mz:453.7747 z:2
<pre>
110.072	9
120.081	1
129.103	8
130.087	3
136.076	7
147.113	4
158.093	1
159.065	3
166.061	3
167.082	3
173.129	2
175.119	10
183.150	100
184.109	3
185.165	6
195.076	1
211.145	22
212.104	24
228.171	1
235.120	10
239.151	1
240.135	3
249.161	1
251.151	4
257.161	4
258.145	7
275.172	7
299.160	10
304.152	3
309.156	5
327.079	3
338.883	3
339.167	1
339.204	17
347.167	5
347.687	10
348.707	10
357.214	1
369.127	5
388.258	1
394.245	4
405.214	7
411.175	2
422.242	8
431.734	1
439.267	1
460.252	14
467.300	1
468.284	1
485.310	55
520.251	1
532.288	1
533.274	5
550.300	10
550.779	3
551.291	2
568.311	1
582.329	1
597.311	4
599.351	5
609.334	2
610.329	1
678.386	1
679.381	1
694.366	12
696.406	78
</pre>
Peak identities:
129.103  y1-18
130.087  y1-17
147.113  y1
183.150  a2
184.109  internal PN-28
211.145  b2
212.104  internal PN
257.161  y2-18
258.145  y2-17
275.172  y2
309.156  internal PNP
339.204  internal PLQ
348.707  y6^2+
388.258  y3
394.245  a4
405.214  b4-17
422.242  b4
467.300  y4-18
468.284  y4-17
485.310  y4
550.300  internal PNPLQ
582.329  y5-17
599.351  y5
679.381  y6-17
696.406  y6
Leading candidate: PIPNPLQK
Match confidence: near certain
Mods: none
Precursor mass error: +1.5 ppm
Matched intensity: 71%
Backbone bonds with an ion: 6 of 7
Protein: Tumor necrosis factor receptor superfamily member 1A (TNFRSF1A, P19438)
Species: Homo sapiens
Measured neutral mass: 905.535 Da
Order not fixed by the main ion series: P1-I2

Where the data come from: This sample is of Homo sapiens origin. Acquired with HCD fragmentation.